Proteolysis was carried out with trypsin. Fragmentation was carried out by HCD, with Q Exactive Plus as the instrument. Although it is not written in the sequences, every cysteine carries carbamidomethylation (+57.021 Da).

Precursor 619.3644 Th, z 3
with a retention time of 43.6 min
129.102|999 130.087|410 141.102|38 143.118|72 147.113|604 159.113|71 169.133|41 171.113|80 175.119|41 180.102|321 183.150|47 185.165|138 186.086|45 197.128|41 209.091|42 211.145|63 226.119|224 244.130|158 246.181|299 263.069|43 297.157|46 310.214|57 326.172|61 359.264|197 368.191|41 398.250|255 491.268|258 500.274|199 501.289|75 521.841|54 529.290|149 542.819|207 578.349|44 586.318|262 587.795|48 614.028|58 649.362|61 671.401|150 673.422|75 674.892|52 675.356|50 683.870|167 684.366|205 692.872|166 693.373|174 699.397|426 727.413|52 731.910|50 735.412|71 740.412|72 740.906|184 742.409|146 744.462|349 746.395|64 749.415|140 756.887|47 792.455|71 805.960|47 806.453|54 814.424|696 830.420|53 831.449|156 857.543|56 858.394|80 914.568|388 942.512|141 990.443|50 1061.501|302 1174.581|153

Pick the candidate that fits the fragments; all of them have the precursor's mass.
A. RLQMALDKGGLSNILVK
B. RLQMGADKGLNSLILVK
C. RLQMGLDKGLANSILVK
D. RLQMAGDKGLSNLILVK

C fits best. Matched b and y ions by option: 9 for A, 9 for B, 19 for C and 8 for D.

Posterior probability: 0.99
Fragment ions: 129.102 (y1-18) | 130.087 (y1-17) | 143.118 (int. GL-28) | 147.113 (y1) | 171.113 (int. GL) | 186.086 (int. AN) | 244.130 (int. DK) | 246.181 (y2) | 359.264 (y3) | 398.250 (b3) | 491.268 (b9-18^2) | 500.274 (b9^2) | 521.841 (y10^2) | 529.290 (b4) | 586.318 (b5) | 649.362 (b12^2) | 671.401 (a6) | 673.422 (y6) | 683.870 (b13-18^2) | 684.366 (b13-17^2) | 692.872 (b13^2) | 693.373 (b13^2 13C) | 699.397 (b6) | 740.412 (b14-18^2) | 740.906 (b14-17^2) | 744.462 (y7) | 749.415 (b14^2) | 805.960 (b15^2) | 814.424 (b7) | 857.543 (y8) | 914.568 (y9) | 942.512 (b8)